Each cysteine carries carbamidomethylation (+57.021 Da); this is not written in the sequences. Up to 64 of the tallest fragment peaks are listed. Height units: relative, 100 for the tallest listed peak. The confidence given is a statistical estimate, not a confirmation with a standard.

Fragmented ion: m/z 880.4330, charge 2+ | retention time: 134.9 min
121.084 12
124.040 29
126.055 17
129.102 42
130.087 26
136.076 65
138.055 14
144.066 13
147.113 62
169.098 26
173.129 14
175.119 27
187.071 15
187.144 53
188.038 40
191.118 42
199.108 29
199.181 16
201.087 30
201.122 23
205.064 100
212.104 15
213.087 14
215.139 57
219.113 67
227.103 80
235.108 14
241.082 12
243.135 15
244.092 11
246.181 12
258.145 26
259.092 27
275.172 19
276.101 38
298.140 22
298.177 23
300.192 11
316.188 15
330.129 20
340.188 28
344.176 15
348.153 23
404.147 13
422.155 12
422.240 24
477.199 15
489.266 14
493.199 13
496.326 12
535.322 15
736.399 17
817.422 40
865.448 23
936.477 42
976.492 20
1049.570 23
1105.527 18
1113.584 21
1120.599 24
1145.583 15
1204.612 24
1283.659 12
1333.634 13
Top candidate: FAEEYALAESNLFQK
Confidence: high
Modified residues: none | Formula: C81H118N18O26 | Monoisotopic mass: 1758.8465 Da | Precursor error: +2.8 ppm | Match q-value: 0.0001 | Taxon: Caenorhabditis elegans | Observed mass: 1758.851 Da | Order not shown by the fragments: F1-A2, S10-N11
Identified fragments: {"129.102": "y1-H2O", "130.087": "y1-NH3", "136.076": "Y immonium", "147.113": "y1", "191.118": "a2", "219.113": "b2", "258.145": "y2-NH3", "275.172": "y2", "330.129": "AEE internal", "348.153": "b3", "404.147": "EEY-H2O internal", "422.155": "EEY internal", "422.240": "y3", "477.199": "b4", "535.322": "y4", "736.399": "y6", "865.448": "y7", "936.477": "y8", "1049.570": "y9", "1120.599": "y10", "1283.659": "y11"}

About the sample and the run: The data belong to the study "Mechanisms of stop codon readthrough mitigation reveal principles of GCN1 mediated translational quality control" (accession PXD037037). Organisms in this study: Caenorhabditis elegans and Homo sapiens. Protease for the digest: trypsin. The fragmentation method was HCD, and the measurements were made on Q Exactive HF.